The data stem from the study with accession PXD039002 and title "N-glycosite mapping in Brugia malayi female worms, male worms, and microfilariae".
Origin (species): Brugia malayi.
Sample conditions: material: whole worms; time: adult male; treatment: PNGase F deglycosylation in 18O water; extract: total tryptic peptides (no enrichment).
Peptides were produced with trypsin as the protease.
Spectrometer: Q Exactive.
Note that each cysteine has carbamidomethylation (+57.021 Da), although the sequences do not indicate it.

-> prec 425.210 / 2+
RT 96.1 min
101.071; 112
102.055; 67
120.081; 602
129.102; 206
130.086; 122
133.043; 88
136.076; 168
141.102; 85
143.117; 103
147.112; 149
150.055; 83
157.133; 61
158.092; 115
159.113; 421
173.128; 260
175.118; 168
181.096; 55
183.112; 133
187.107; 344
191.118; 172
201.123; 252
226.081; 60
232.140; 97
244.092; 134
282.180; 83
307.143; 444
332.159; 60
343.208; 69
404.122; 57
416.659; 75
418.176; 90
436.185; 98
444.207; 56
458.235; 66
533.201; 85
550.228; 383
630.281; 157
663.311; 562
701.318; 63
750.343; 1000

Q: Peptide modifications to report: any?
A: No.

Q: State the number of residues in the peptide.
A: 7 residues.

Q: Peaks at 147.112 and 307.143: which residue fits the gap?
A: Measured gap 160.031 versus residue mass 160.031: a match to cysteine (C) with carbamidomethylation.

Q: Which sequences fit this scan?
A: VSLNECK
Match confidence: 0.99

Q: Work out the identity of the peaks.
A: E immonium (102.06), y1-18 (129.10), y1-17 (130.09), C(cam) immonium (133.04), y1 (147.11), a2 (159.11), SL-28 internal (173.13), SL-18 internal (183.11), b2 (187.11), SL internal (201.12), NE-18 internal (226.08), NE internal (244.09), b3-18 (282.18), y2 (307.14), y5^2 (332.16), NEC internal (404.12), y3-18 (418.18), y3 (436.19), SLNE internal (444.21), y4-17 (533.20), y4 (550.23), y5 (663.31), y6 (750.34)

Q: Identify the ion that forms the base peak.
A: It is y6 at m/z 750.343: the last 6 residues (SLNECK), charge 1+.